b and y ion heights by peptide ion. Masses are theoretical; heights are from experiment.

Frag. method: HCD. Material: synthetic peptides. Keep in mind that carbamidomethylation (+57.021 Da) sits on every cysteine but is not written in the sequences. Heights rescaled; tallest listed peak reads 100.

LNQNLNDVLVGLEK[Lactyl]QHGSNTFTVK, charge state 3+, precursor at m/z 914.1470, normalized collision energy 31
m/z 1929.044: 1 y17
m/z 1829.976: 1 y16
m/z 1716.891: 6 y15
m/z 1617.823: 18 y14
m/z 1560.802: 5 y13
m/z 1447.718: 15 y12
m/z 1318.675: 8 y11
m/z 1257.153: 6 y22++
m/z 1197.606: 1 b21++
m/z 1193.124: 32 y21++
m/z 1136.103: 7 y20++
m/z 1118.559: 9 y10
m/z 1079.561: 20 y19++
m/z 1073.548: 3 b19++
m/z 1024.542: 1 b9
m/z 1022.539: 14 y18++
m/z 990.500: 34 y9
m/z 965.026: 27 y17++
m/z 944.500: 1 b16++
m/z 915.491: 100 y16++
m/z 911.458: 8 b8
m/z 858.949: 41 y15++
m/z 853.441: 22 y8
m/z 811.941: 2 b14++
m/z 809.415: 45 y14++
m/z 780.904: 12 y13++
m/z 724.362: 9 y12++
m/z 709.388: 1 y6
m/z 697.363: 2 b6
m/z 659.841: 9 y11++
m/z 583.320: 13 b5
m/z 559.783: 6 y10++
m/z 495.754: 6 y9++
m/z 494.297: 4 y4
m/z 470.236: 24 b4
m/z 427.224: 2 y8++
m/z 356.193: 25 b3
m/z 347.229: 19 y3
m/z 298.176: 5 y5++
m/z 246.181: 8 y2
m/z 228.134: 45 b2
m/z 147.113: 17 y1

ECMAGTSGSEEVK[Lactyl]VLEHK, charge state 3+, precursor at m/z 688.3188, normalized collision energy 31
m/z 1642.828: 1 y15
m/z 1514.770: 1 y13
m/z 1413.722: 22 y12
m/z 1326.690: 14 y11
m/z 1269.668: 18 y10
m/z 1182.636: 23 y9
m/z 1053.594: 42 y8
m/z 958.922: 12 b17++
m/z 924.551: 30 y7
m/z 887.438: 37 y16++
m/z 881.313: 3 b9
m/z 825.483: 98 y6
m/z 821.918: 45 y15++
m/z 794.281: 3 b8
m/z 786.399: 57 y14++
m/z 757.888: 21 y13++
m/z 719.795: 6 b13++
m/z 707.365: 55 y12++
m/z 663.849: 28 y11++
m/z 625.367: 67 y5
m/z 591.822: 7 y9++
m/z 549.180: 6 b5
m/z 527.301: 23 y8++
m/z 526.298: 81 y4
m/z 462.779: 22 y7++
m/z 413.214: 61 y3
m/z 284.172: 100 y2
m/z 147.113: 42 y1

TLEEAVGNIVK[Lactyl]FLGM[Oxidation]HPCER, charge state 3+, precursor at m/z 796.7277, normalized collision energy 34
m/z 473.224: 13 b4
m/z 344.182: 28 b3
m/z 215.139: 99 b2
m/z 175.119: 100 y1

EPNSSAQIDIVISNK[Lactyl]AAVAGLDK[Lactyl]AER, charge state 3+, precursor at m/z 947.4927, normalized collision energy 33
m/z 1573.818: 9 y14
m/z 1486.786: 11 y13
m/z 1468.728: 6 b14
m/z 1372.743: 7 y12
m/z 1267.653: 14 b12
m/z 1172.627: 50 y11
m/z 1154.569: 14 b11
m/z 1101.590: 63 y10
m/z 1055.500: 25 b10
m/z 1030.553: 48 y9
m/z 942.416: 23 b9
m/z 931.484: 83 y8
m/z 860.447: 100 y7
m/z 834.926: 11 b15++
m/z 827.389: 10 b8
m/z 803.426: 12 y6
m/z 714.305: 11 b7
m/z 690.342: 16 y5
m/z 575.315: 27 y4
m/z 375.199: 9 y3
m/z 227.103: 6 b2
m/z 175.119: 32 y1

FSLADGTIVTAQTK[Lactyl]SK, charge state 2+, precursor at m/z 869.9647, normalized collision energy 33
m/z 1391.738: 28 y13
m/z 1320.701: 44 y12
m/z 1205.674: 33 y11
m/z 1148.652: 17 y10
m/z 1047.604: 48 y9
m/z 934.520: 100 y8
m/z 904.477: 6 b9
m/z 835.452: 91 y7
m/z 805.409: 6 b8
m/z 734.404: 41 y6
m/z 692.325: 4 b7
m/z 663.367: 24 y5
m/z 535.309: 47 y4
m/z 534.256: 8 b5
m/z 434.261: 22 y3
m/z 419.229: 13 b4
m/z 348.192: 14 b3
m/z 235.108: 35 b2
m/z 234.145: 17 y2
m/z 147.113: 17 y1

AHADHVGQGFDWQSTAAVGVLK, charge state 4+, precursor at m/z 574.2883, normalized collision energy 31
m/z 1135.492: 9 b11
m/z 1043.521: 1 y20++
m/z 1020.465: 8 b10
m/z 950.489: 16 y18++
m/z 873.396: 4 b9
m/z 832.426: 22 y16++
m/z 768.834: 8 b14++
m/z 758.477: 18 y8
m/z 725.318: 3 b13++
m/z 661.289: 11 b12++
m/z 657.429: 29 y7
m/z 586.392: 16 y6
m/z 580.327: 4 y11++
m/z 568.249: 42 b11++
m/z 532.226: 8 b5
m/z 515.355: 22 y5
m/z 441.195: 7 b12+++
m/z 437.202: 9 b9++
m/z 416.287: 11 y4
m/z 408.691: 1 b8++
m/z 344.662: 1 b7++
m/z 316.151: 14 b6++
m/z 266.617: 1 b5++
m/z 260.197: 34 y2
m/z 211.103: 1 b6+++
m/z 209.103: 21 b2
m/z 198.087: 4 b4++
m/z 147.113: 100 y1